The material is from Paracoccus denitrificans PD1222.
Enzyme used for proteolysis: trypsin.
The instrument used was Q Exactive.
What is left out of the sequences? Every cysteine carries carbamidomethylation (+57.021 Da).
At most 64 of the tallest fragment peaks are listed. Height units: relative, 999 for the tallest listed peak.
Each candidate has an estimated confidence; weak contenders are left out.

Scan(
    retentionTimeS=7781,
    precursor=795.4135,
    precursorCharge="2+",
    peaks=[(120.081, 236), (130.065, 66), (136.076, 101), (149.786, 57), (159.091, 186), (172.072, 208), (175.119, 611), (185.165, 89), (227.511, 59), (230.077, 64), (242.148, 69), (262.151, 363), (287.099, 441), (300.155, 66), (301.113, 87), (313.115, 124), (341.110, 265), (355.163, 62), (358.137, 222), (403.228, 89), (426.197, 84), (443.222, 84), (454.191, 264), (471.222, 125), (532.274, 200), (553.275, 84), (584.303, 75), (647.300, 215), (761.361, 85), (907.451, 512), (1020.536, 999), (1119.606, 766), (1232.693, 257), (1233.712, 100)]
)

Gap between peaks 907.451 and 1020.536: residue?
Gap of 113.085 observed, consistent with residue mass 113.084 for leucine or isoleucine (L/I).

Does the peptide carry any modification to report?
No reportable modification.

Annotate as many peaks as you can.
Imm-F at 120.081; b2 at 172.072; y1 at 175.119; internal ND at 230.077; b3 at 287.099; internal DAL at 300.155; internal NDA at 301.113; b4-NH3 at 341.110; b4 at 358.137; y3 at 403.228; a5 at 443.222; b5-NH3 at 454.191; b5 at 471.222; y4 at 532.274; y5 at 647.300; y7 at 907.451; y8 at 1020.536; y9 at 1119.606; y10 at 1232.693

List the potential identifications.
GNDALVLIFDEIDR
Assignment confidence: confident, 99%
Could also be: nothing close